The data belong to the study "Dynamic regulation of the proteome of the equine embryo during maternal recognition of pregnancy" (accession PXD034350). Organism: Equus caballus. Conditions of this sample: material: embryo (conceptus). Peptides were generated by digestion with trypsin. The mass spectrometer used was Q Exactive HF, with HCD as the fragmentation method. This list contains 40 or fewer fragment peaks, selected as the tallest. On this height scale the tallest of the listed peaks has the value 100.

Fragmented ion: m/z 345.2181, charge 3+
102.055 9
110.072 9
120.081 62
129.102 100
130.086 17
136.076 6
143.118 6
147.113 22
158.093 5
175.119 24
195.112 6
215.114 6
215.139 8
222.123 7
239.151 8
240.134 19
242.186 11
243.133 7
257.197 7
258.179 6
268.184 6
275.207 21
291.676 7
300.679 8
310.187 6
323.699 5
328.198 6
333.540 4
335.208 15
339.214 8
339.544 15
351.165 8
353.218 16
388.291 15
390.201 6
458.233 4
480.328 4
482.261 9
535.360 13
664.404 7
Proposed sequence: QKLEFLKK (near certain)
Elemental formula: C49H84N12O12; Cleavages seen: 5 of 7; Protein: Transmembrane 9 superfamily member (TM9SF2, A0A3Q2KZ08); Residues: 137-144
Ions assigned:
102.055 → E immonium
120.081 → b2-H2O++
129.102 → y1-H2O
130.086 → y1-NH3
147.113 → y1
215.139 → int LE-CO
239.151 → b2-H2O
240.134 → b2-NH3
242.186 → int KL
243.133 → int LE
257.197 → y2-H2O
258.179 → y2-NH3
268.184 → y4++
275.207 → y2
323.699 → y5-H2O++
339.214 → precursor-H2O+++
339.544 → precursor-NH3+++
353.218 → b3-NH3
388.291 → y3
390.201 → int LEF
482.261 → b4-NH3
535.360 → y4
664.404 → y5